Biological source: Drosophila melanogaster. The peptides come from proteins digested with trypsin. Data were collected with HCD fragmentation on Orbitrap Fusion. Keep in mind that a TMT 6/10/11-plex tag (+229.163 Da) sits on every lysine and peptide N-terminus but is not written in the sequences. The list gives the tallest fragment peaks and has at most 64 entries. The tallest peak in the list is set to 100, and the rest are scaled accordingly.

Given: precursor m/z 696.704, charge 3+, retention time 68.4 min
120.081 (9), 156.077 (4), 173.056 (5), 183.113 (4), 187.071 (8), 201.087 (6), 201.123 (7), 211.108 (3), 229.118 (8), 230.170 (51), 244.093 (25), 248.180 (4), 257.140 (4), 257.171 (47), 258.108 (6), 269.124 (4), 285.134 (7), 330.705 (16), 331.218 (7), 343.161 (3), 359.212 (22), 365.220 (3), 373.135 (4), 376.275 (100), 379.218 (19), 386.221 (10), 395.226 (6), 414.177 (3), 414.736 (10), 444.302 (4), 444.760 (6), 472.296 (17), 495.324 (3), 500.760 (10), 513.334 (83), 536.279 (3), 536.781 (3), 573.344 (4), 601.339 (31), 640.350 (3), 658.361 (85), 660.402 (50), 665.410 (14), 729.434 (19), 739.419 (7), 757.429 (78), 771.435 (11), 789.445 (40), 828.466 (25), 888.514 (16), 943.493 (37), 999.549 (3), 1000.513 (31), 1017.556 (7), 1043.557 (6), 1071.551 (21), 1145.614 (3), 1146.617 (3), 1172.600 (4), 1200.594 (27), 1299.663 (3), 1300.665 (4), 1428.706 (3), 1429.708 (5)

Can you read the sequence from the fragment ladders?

Precursor (3+) at m/z 696.704: neutral mass 2087.090 Da.

Series: y; read from: C-terminus; start: water plus a proton (19.018):
y1 376.275: +357.257 = K(+229.16)
y2 513.334: +137.059 = H
y3 660.402: +147.068 = F
y4 789.445: +129.043 = E
y5 888.514: +99.069 = V
y6 1017.556: +129.042 = E
y? 1145.614: +128.058 = possibly Q, or A + G
MH+ minus the last y ion: 942.48 = a gap that this step does not resolve

Here is the b series, read from the N-terminus and starting from a proton (1.007):
b1 359.212: +358.205 = E with the terminal +229.16
b2 472.296: +113.084 = L/I
b3 601.339: +129.043 = E
b4 658.361: +57.022 = G
b5 757.429: +99.068 = V
b6 828.466: +71.037 = A
b7 943.493: +115.027 = D
b8 1000.513: +57.020 = G
b9 1071.551: +71.038 = A
b10 1200.594: +129.043 = E
b11 1299.663: +99.069 = V
b12 1428.706: +129.043 = E
From the last b ion up to MH+ less water: 641.38 = a gap that this step does not resolve

Record: peptide ELEGVADGAEVEFHK, matched; mass 2087.094 Da, calculated. The ladders do not distinguish L from I.

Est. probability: 99%
Ion assignments: [(376.275, "y1"), (513.334, "y2"), (257.171, "y2^2"), (660.402, "y3"), (330.705, "y3^2"), (789.445, "y4"), (395.226, "y4^2"), (888.514, "y5"), (444.760, "y5^2"), (1017.556, "y6"), (1145.614, "y8"), (359.212, "b1"), (472.296, "b2"), (601.339, "b3"), (658.361, "b4"), (757.429, "b5"), (828.466, "b6"), (943.493, "b7"), (1000.513, "b8"), (1071.551, "b9"), (1200.594, "b10"), (1299.663, "b11"), (1428.706, "b12"), (495.324, "y2-18"), (771.435, "y4-18"), (386.221, "y4-18^2"), (999.549, "y6-18"), (640.350, "b4-18"), (739.419, "b5-18"), (331.218, "a1"), (444.302, "a2"), (573.344, "a3"), (729.434, "a5"), (1043.557, "a9"), (1172.600, "a10"), (173.056, "int. DG"), (187.071, "int. EG"), (201.087, "int. AE"), (201.123, "int. EV-28"), (211.108, "int. EV-18"), (229.118, "int. EV"), (244.093, "int. ADG"), (257.140, "int. FH-28"), (258.108, "int. GAE"), (285.134, "int. FH"), (343.161, "int. GVAD"), (373.135, "int. DGAE"), (414.177, "int. EFH"), (120.081, "F immonium"), (230.170, "intact tag"), (1146.617, "y8+i"), (1300.665, "b11+i"), (1429.708, "b12+i")]